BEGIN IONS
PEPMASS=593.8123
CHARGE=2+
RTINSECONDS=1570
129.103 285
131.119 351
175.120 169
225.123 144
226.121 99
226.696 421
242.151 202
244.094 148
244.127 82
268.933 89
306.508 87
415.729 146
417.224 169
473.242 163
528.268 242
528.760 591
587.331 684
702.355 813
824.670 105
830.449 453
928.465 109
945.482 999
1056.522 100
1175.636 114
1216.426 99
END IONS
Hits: {"LQDKDGLNQR": 0.99}
Mods: none
Chemical formula: C48H83N17O18
Backbone bonds with an ion: 6 of 9
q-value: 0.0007
Precursor neutral mass: 1185.610 Da
Cleavage: one end was not made by the enzyme
Order not shown by the fragments: L1-Q2, G6-L7, N8-Q9
Fragment ions: 175.120 y1, 225.123 b2-NH3, 242.151 b2, 244.094 int(QD), 415.729 y7^2+, 417.224 y3, 473.242 y8^2+, 528.268 y9-H2O^2+, 528.760 y9-NH3^2+, 587.331 y5, 702.355 y6, 830.449 y7, 928.465 y8-NH3, 945.482 y8, 1056.522 y9-NH3

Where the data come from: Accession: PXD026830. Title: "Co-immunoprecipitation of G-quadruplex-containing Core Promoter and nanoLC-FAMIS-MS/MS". This one is from Homo sapiens. Experimental condition: strain: HEK293T; material: nuclear extract; extract: pull-down with biotinylated G4-containing core promoter DNA; treatment: TMPyP4; dose: 20 µM. Digestion was done with trypsin. These are HCD spectra acquired on Orbitrap Exploris 480.